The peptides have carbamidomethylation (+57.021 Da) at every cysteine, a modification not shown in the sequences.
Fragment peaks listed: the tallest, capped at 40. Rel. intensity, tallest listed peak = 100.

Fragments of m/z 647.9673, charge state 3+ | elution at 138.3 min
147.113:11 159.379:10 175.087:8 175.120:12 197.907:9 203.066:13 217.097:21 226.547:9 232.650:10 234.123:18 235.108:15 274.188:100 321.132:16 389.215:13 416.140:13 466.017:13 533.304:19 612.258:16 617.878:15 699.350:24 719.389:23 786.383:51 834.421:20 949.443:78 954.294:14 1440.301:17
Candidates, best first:
* DDQGLTYSIYSYFDVR (prob. 0.90)
Mods: none | Intensity explained: 56% | Backbone bonds with an ion: 7 of 15 | Source protein: Peptidase M16 (B9G79_13245, A0A1Z3NAK2) | Order not shown by the fragments: D1-G4, L5-I9, Y12-F13
What each peak is:
147.113 11 unknown
159.379 10 unknown
175.087 8 unknown
175.120 12 y1
197.907 9 unknown
203.066 13 a2
217.097 21 unknown
226.547 9 unknown
232.650 10 unknown
234.123 18 unknown
235.108 15 unknown
274.188 100 y2
321.132 16 unknown
389.215 13 y3
416.140 13 b4
466.017 13 unknown
533.304 19 unknown
612.258 16 b6-H2O
617.878 15 unknown
699.350 24 y5
719.389 23 unknown
786.383 51 y6
834.421 20 unknown
949.443 78 y7
954.294 14 unknown
1440.301 17 unknown

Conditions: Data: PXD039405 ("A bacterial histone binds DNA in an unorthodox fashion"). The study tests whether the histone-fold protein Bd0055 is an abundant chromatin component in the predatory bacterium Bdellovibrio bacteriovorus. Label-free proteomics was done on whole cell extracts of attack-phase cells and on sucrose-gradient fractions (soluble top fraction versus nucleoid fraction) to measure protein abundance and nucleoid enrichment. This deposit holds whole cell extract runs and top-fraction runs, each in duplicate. The sample: organism: Bdellovibrio bacteriovorus; material: cells; extract: whole cell extract; method: Q Exactive, HCD, 120 min gradient. Proteolytic enzyme: trypsin. Method used for fragmentation: HCD.